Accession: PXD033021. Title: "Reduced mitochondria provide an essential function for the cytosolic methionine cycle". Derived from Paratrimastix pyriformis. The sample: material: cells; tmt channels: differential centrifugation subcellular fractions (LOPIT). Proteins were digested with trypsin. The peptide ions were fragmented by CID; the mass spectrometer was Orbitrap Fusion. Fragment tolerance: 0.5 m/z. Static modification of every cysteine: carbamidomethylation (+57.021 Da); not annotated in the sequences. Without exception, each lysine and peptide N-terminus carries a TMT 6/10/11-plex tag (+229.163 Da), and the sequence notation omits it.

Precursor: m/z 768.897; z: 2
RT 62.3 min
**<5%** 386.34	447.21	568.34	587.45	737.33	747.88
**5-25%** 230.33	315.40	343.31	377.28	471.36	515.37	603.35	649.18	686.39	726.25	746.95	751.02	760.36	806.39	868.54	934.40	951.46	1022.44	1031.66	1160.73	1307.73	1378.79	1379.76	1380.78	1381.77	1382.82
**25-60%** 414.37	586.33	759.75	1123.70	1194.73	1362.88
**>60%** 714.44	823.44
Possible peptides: {"LATAQPGYESDR": "very high, 99%"}
Modifications: only the fixed ones | Elemental formula: C63[13C]4H106N17[15N]O23 | Monoisotopic mass: 1535.7783 Da | Explained intensity: 75% | Bonds covered: 10 of 11 | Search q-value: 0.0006 | Protein match: Dipeptidyl-peptidase 4 (PAPYR_119, A0ABQ8UZB7) | Protein positions: 302-313 | Organism: Paratrimastix pyriformis | Residues whose order the peaks leave open: S10-D11
Assignments: 714.44 b5, 823.44 y7, 1194.73 y11, 1362.88 b11, 1123.70 y10, 586.33 b4, 759.75 precursor-H2O++, 414.37 b2, 1160.73 b9, 1022.44 y9, 343.31 b1, 515.37 b3, 377.28 y3, 951.46 y8, 315.40 a1, 934.40 y8-NH3, 1031.66 b8, 806.39 y7-NH3, 868.54 b7, 726.25 y6, 568.34 b4-H2O, 587.45 b4 isotope, 386.34 a2